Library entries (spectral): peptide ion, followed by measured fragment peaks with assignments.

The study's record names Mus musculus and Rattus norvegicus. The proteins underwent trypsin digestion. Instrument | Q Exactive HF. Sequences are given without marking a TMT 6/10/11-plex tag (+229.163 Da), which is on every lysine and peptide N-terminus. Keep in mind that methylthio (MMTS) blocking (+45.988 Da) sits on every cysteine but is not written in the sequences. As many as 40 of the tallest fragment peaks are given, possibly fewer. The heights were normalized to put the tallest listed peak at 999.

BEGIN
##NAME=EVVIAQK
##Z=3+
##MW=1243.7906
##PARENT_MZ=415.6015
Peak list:
110.071		21
120.080		54
136.075		20
157.132		22
173.149		37
175.118		25
175.155		12
176.159		34
186.152		33
188.159		31
199.143		22 <internal VV>
200.102		24 <internal AQ>
229.165		13
230.169		504 <cleaved tag>
243.664		59
244.156		45 <y2-NH3(2+)>
248.178		44
331.216		311 <a1>
331.251		23
344.975		13
358.208		33
359.210		923 <b1>
375.270		24
376.273		578 <y1>
430.284		253 <a2>
457.294		28
458.278		824 <b2>
486.319		32 <y2-H2O>
487.304		204 <y2-NH3>
503.328		22
504.331		375 <y2>
529.351		117 <a3>
540.332		42
556.342		39
557.346		999 <b3>
575.368		384 <y3>
642.436		27 <a4>
670.429		296 <b4>
688.452		45 <y4>
741.465		48 <b5>
END
Posterior probability: 99%